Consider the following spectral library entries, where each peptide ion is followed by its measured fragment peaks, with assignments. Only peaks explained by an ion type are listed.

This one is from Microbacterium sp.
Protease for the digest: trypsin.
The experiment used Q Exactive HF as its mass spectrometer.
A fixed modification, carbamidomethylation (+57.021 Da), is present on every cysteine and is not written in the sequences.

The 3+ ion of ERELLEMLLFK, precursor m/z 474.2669
102.056 60 a1
104.053 58 immonium M
120.081 66 immonium F
129.103 60 y1-H2O
130.087 17 y1-NH3
147.113 73 y1
217.136 16 int ML-CO
245.132 15 int ML
294.181 100 y2
407.267 25 y3
415.195 27 b3
500.283 18 a4
520.352 30 y4
528.279 80 b4
651.389 26 y5
770.408 49 b6
P(correct): 99%

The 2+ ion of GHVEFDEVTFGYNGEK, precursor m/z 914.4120
129.102 6 y1-H2O
167.093 17 a2
195.088 100 b2
276.145 5 b3-H2O
294.156 37 b3
333.176 8 y3
395.201 3 a4
423.198 14 b4
447.221 8 y4
542.274 4 a5
570.267 7 b5
667.300 12 y6
814.382 12 y7
1143.536 11 y10
1258.552 11 y11
1405.627 13 y12
1534.668 19 y13
1633.744 16 y14
P(correct): 99%